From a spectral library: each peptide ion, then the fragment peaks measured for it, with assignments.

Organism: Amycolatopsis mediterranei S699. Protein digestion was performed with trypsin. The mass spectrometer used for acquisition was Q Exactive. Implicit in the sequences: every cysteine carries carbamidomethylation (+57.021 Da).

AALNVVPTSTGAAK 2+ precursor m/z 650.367
```
92.02:2
110.07:2
115.09:2 a2
129.10:6 y1-H2O
143.08:5 b2
157.13:6 int AL-CO
160.04:2
169.13:8 int VP-CO
171.11:2
175.12:5
178.05:10
185.13:3 int AL
186.12:4 int NV-CO
197.13:7 int VP
201.09:2
210.02:11
211.14:2
214.12:6 int NV
218.15:2 y2
228.13:17 int LN
242.15:2
246.15:2
256.16:10 b3
285.15:3
299.17:5 int ALN
310.21:2
313.19:3 int NVV
325.19:2
327.20:9 int LNV
339.17:2
346.21:2 y4
356.19:6
366.69:2 y8²⁺
367.20:3
370.21:8 b4
381.25:3
398.24:2 int ALNV
424.25:9
438.23:2
441.28:6 a5
447.25:2 y5
452.25:7 b5-NH3
469.27:15 b5
485.71:3
515.24:2 int PTSTGA
523.32:6
534.29:5 y6
551.77:2
586.28:2
600.30:12
600.79:12
635.33:2 y7
714.37:2 y8-H2O
732.39:100 y8
813.36:3
814.36:6
831.45:44 y9
930.52:11 y10
970.42:6
1042.47:2
1044.56:14 y11
1102.54:11
```
Confidence in the match: 99%